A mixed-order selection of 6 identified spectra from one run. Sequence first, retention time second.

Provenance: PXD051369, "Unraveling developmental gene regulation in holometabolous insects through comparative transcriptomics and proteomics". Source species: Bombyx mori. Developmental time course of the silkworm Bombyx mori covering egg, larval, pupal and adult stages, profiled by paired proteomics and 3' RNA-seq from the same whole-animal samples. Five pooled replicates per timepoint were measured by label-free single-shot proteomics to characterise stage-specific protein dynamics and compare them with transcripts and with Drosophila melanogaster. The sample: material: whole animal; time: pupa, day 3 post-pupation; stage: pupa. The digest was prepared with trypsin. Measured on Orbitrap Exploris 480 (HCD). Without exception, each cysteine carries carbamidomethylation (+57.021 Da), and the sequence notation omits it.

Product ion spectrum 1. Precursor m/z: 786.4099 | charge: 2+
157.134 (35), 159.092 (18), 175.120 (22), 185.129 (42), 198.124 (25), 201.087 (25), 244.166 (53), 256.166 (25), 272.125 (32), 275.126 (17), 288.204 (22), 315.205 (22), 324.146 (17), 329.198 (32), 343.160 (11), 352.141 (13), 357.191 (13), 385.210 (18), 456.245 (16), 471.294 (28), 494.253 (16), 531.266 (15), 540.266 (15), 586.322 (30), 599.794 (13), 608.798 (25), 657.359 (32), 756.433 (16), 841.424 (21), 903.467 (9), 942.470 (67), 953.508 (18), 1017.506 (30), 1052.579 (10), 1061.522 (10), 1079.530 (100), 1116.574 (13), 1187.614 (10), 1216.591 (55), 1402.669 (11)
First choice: ALAEAVNM(+15.99)VAN(+0.98)GVAPK, 99%
Fragment annotation: 244.166: y2, 315.205: y3, 471.294: y5, 586.322: y6, 657.359: y7, 756.433: y8, 903.467: y9, 1017.506: y10, 1116.574: y11, 1187.614: y12, 185.129: b2, 256.166: b3, 385.210: b4, 456.245: b5, 953.508: y10-CH4SO, 1052.579: y11-CH4SO, 157.134: a2, 272.125: int AEA, 343.160: int VAN(+0.98)G
RT (min): 64.5

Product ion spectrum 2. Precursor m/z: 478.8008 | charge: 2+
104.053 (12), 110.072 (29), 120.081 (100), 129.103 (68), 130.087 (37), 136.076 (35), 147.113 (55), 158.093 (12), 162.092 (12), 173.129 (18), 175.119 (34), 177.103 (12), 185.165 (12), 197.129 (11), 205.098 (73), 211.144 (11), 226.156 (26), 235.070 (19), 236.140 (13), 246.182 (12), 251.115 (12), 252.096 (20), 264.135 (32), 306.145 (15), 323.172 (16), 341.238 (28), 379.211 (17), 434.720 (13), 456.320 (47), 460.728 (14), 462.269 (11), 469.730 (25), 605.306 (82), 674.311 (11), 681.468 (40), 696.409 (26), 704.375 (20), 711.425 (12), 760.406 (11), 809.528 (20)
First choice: FGAPKPIVK, 99%
Fragment annotation: 147.113: y1, 246.182: y2, 456.320: y4, 681.468: y6, 341.238: y6^2, 809.528: y8, 205.098: b2, 711.425: b7, 129.103: y1-H2O, 130.087: y1-NH3, 177.103: a2, 211.144: int PI, 226.156: int PK, 120.081: imm. F
RT (min): 50.7

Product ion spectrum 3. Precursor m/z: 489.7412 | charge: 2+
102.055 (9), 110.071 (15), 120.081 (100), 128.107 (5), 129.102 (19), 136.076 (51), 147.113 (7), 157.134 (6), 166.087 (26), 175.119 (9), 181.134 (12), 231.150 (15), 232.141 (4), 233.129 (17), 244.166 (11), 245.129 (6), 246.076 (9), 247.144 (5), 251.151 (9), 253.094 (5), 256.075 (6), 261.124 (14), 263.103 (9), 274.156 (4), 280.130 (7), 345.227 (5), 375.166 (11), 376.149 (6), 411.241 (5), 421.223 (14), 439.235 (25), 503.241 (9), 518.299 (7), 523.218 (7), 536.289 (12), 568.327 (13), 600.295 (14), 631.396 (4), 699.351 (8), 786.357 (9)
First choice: KYFPYNF, 95%
Fragment annotation: 166.087: y1, 280.130: y2, 439.235: b3, 536.289: b4, 699.351: b5, 263.103: y2-NH3, 523.218: y4-NH3, 274.156: b2-H2O, 421.223: b3-H2O, 411.241: a3, 233.129: int PY-CO, 245.129: int FP, 261.124: int PY, 375.166: int PYN, 120.081: imm. F, 136.076: imm. Y
RT (min): 83.3

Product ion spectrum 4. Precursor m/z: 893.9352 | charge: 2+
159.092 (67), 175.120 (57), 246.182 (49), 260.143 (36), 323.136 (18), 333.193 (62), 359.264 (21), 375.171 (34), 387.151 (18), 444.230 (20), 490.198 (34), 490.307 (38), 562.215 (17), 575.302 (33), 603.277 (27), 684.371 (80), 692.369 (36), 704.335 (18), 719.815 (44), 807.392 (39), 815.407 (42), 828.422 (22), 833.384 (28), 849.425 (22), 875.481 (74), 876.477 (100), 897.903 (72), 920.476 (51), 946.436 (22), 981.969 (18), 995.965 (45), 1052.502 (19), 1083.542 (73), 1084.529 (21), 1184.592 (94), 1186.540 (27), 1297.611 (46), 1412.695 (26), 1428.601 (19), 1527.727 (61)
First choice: MKDDLTYLDSDMLVK, 99%
Fragment annotation: 246.182: y2, 359.264: y3, 490.307: y4, 692.369: y6, 807.392: y7, 920.476: y8, 1083.542: y9, 1184.592: y10, 1412.695: y12, 1527.727: y13, 828.422: y14^2, 260.143: b2, 375.171: b3, 490.198: b4, 603.277: b5, 704.335: b6, 1428.601: b12
RT (min): 89.2

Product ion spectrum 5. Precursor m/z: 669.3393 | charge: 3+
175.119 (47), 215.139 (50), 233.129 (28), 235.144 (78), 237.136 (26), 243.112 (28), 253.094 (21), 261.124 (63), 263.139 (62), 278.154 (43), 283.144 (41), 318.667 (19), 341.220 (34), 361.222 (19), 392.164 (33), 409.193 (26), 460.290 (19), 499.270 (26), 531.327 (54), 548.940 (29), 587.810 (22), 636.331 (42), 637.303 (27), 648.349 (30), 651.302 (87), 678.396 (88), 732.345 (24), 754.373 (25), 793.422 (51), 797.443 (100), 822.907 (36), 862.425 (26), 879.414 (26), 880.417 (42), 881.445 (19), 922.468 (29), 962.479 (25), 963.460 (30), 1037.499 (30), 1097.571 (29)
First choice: VYVHDGGKLDEN(+0.98)FAVVSR, 99%
Fragment annotation: 175.119: y1, 361.222: y3, 460.290: y4, 531.327: y5, 678.396: y6, 793.422: y7, 922.468: y8, 1037.499: y9, 754.373: y14^2, 822.907: y15^2, 548.940: y15^3, 263.139: b2, 499.270: b4, 235.144: a2
RT (min): 64.8

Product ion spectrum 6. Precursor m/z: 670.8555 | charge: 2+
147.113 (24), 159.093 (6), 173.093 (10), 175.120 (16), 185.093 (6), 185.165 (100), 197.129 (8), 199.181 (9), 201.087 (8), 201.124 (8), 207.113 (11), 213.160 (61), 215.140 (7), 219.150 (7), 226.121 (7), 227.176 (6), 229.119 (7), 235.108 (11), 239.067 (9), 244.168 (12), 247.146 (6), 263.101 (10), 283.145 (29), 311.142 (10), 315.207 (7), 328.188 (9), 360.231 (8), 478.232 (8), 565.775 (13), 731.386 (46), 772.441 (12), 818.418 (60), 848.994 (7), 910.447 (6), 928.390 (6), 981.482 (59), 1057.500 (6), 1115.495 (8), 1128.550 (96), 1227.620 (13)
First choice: IVFYSPRPQSF, 99%
Fragment annotation: 478.232: y4, 731.386: y6, 818.418: y7, 981.482: y8, 1128.550: y9, 1227.620: y10, 213.160: b2, 360.231: b3, 235.108: y2-H2O, 185.165: a2, 185.093: int SP, 219.150: int VF-CO, 226.121: int PQ, 247.146: int VF, 283.145: int FY-CO, 311.142: int FY
RT (min): 85.9